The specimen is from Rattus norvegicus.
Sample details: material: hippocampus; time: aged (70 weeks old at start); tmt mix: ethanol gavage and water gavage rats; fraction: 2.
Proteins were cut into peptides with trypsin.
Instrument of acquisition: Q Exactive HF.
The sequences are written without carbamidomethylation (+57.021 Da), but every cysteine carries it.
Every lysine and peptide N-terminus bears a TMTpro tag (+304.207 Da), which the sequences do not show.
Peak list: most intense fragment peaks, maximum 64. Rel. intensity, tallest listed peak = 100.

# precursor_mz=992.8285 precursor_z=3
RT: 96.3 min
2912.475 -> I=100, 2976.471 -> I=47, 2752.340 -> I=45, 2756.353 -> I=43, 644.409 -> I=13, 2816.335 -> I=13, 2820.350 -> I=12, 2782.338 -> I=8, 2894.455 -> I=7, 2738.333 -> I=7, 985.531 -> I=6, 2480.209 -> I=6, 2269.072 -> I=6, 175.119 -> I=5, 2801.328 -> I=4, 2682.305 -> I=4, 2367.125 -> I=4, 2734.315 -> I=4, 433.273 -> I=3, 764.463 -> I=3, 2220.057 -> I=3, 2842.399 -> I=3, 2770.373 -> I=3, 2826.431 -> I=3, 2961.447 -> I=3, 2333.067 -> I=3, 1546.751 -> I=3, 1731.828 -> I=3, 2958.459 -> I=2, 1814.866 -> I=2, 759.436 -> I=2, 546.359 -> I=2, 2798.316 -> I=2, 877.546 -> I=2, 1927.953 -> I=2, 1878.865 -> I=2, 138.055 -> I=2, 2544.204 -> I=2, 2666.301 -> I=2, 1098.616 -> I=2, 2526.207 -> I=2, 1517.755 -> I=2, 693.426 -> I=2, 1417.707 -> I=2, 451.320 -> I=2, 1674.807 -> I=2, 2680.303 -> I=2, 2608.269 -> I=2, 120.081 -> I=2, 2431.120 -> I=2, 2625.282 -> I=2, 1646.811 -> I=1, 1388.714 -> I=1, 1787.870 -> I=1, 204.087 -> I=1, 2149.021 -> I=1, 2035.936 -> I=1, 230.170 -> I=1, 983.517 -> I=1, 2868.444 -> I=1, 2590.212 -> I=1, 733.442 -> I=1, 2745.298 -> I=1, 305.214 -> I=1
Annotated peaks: {"120.08": "Imm-F", "175.12": "y1", "305.21": "tag ion", "433.27": "b1", "546.36": "b2", "644.41": "y6", "693.43": "b3", "759.44": "y7", "764.46": "b4", "877.55": "b5", "985.53": "y9", "1098.62": "y10", "1517.76": "y14-64", "1546.75": "b11", "1646.81": "a12", "1674.81": "b12", "1731.83": "b13", "1814.87": "b14-64", "1878.87": "b14", "1927.95": "b15-64", "2035.94": "y19-64", "2149.02": "y20-64", "2220.06": "y21-64", "2269.07": "b18-64", "2333.07": "b18", "2367.13": "y22-64", "2431.12": "y22", "2480.21": "y23-64", "2526.21": "y23-18", "2544.20": "y23", "2590.21": "b21", "2625.28": "b22-64", "2976.47": "p"}
Peptide call: QLFALSCAAEEQGM(ox)LPEDLSGVIR, carrying a sodium ion in place of a proton (+21.982 Da) at an undetermined site (40%)
Neutral mass: 2975.464 Da